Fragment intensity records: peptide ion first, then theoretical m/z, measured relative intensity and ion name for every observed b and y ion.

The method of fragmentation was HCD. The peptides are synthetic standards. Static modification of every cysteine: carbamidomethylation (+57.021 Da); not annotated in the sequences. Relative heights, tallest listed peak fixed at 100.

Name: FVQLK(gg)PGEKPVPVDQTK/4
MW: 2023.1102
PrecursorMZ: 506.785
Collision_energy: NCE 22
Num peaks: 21
247.144 10 b2
344.187 17 y6^2
365.716 27 b5^2
375.203 13 b3
414.242 2 b6^2
432.238 17 y12^3
446.591 2 b11^3
478.942 5 b12^3
488.287 8 b4
491.246 11 y4
512.951 7 y13^3
550.646 4 y14^3
590.314 6 y5
593.332 10 y15^3
599.327 4 y11^2
626.355 3 y16^3
647.854 100 y12^2
669.382 5 b11^2
687.367 11 y6
730.425 5 b5
883.488 3 y8

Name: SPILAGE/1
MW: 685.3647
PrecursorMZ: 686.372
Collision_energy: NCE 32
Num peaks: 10
148.060 4 y1
185.092 23 b2
205.082 16 y2
276.119 8 y3
298.176 100 b3
389.203 11 y4
411.260 57 b4
482.297 25 b5
539.319 7 b6
599.340 4 y6

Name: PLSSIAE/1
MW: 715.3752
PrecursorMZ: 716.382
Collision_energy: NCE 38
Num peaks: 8
148.060 19 y1
211.144 25 b2
219.098 18 y2
298.176 17 b3
332.182 5 y3
385.208 100 b4
498.292 11 b5
569.329 4 b6

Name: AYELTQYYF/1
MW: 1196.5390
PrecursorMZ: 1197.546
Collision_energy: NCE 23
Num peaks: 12
235.108 3 b2
329.150 2 y2
364.150 12 b3
477.234 14 b4
492.213 5 y3
578.282 18 b5
620.271 17 y4
706.341 41 b6
721.319 12 y5
869.404 100 b7
963.446 3 y7
1032.467 51 b8

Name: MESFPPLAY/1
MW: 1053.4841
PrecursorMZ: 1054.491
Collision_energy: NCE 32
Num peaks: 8
253.118 2 y2
348.122 9 b3
463.255 10 y4
560.308 100 y5
592.244 2 b5
707.376 3 y6
802.380 2 b7
873.417 4 b8

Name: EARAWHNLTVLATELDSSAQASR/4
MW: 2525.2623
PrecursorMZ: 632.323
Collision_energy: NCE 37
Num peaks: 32
175.119 27 y1
262.151 16 y2
266.646 5 y5^2
333.188 30 y3
376.185 17 b6^2
428.225 5 b4
433.207 65 b7^2
461.247 49 y4
489.749 52 b8^2
532.284 94 y5
540.273 92 b9^2
589.807 83 b10^2
614.305 16 b5
619.316 57 y6
638.329 6 y18^3
646.349 68 b11^2
681.867 40 b12^2
700.355 6 y19^3
706.348 100 y7
724.373 21 y14^2
732.391 10 b13^2
751.363 21 b6
774.897 5 y15^2
796.913 5 b14^2
821.375 92 y8
831.439 5 y16^2
865.406 11 b7
934.459 24 y9
978.490 11 b8
1063.501 6 y10
1079.538 11 b9
1178.607 10 b10

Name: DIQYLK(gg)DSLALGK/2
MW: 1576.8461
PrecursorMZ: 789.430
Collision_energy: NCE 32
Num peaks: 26
147.113 12 y1
204.134 69 y2
229.118 43 b2
317.218 36 y3
357.177 100 b3
388.255 32 y4
473.272 8 y8^2
501.340 7 y5
520.240 40 b4
529.814 11 y9^2
588.372 32 y6
611.346 12 y10^2
631.325 3 b10^2
633.324 9 b5
675.375 7 y11^2
703.398 64 y7
731.917 2 y12^2
875.462 4 b6
945.536 95 y8
990.489 2 b7
1058.620 73 y9
1190.605 2 b9
1221.684 83 y10
1261.642 3 b10
1349.742 13 y11
1374.726 3 b11

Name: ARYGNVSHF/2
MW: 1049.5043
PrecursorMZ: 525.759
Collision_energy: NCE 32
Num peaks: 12
166.086 17 y1
228.146 3 b2
303.145 41 y2
374.690 4 b7^2
390.177 9 y3
443.220 20 b8^2
562.273 13 b5
660.310 2 y6
661.342 27 b6
748.374 100 b7
823.373 7 y7
885.433 5 b8

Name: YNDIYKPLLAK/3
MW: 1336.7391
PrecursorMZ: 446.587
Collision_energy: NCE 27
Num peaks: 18
147.113 20 y1
218.150 14 y2
271.189 21 y5^2
278.114 17 b2
331.234 11 y3
335.237 5 y6^2
393.140 19 b3
416.768 20 y7^2
444.318 7 y4
473.310 18 y8^2
506.225 8 b4
530.824 60 y9^2
541.371 73 y5
587.845 100 y10^2
669.466 16 y6
832.529 34 y7
945.613 6 y8
1060.640 2 y9

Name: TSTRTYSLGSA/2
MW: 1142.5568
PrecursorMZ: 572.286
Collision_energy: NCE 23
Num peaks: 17
177.087 76 y2
189.087 16 b2
234.108 70 y3
290.135 3 b3
347.193 16 y4
434.225 16 y5
446.236 9 b4
455.735 11 b8^2
484.246 41 b9^2
527.762 67 b10^2
547.283 6 b5
710.347 29 b6
797.379 37 b7
910.463 100 b8
955.484 13 y9
967.484 77 b9
1054.516 8 b10

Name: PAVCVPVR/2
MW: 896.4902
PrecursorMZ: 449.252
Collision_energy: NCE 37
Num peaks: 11
169.097 100 b2
175.119 35 y1
268.166 16 b3
274.187 2 y2
371.240 45 y3
428.196 5 b4
470.309 26 y4
527.265 2 b5
630.339 83 y5
729.408 77 y6
800.445 90 y7

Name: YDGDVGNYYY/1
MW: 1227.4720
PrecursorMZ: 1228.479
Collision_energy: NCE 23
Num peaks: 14
345.145 7 y2
451.146 7 b4
508.208 4 y3
550.214 13 b5
607.236 8 b6
622.251 4 y4
679.272 15 y5
721.279 33 b7
778.341 13 y6
884.342 100 b8
893.368 2 y7
950.389 9 y8
1047.405 73 b9
1065.416 3 y9